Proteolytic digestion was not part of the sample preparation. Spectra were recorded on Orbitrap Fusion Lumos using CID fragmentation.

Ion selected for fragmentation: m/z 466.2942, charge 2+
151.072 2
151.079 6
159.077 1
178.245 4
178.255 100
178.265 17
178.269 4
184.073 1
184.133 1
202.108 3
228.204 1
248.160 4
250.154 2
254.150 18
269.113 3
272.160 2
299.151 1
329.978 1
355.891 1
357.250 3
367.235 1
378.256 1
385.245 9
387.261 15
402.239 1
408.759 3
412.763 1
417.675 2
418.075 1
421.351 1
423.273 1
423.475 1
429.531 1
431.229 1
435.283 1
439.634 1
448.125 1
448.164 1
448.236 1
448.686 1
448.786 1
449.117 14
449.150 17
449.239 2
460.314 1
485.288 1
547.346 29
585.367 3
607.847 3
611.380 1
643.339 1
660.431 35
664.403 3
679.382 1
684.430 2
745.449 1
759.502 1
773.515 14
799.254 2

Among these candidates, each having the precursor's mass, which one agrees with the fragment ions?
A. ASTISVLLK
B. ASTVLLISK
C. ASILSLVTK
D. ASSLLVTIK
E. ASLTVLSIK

C, which is ASILSLVTK.

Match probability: 99%
Annotation: 248.160 y(2); 460.314 y(4); 547.346 y(5); 660.431 y(6); 773.515 y(7); 387.261 y(7)^2; 159.077 b(2); 272.160 b(3); 385.245 b(4); 585.367 b(6); 684.430 b(7); 378.256 y(7)-H2O^2; 254.150 b(3)-H2O; 367.235 b(4)-H2O; 357.250 a(4)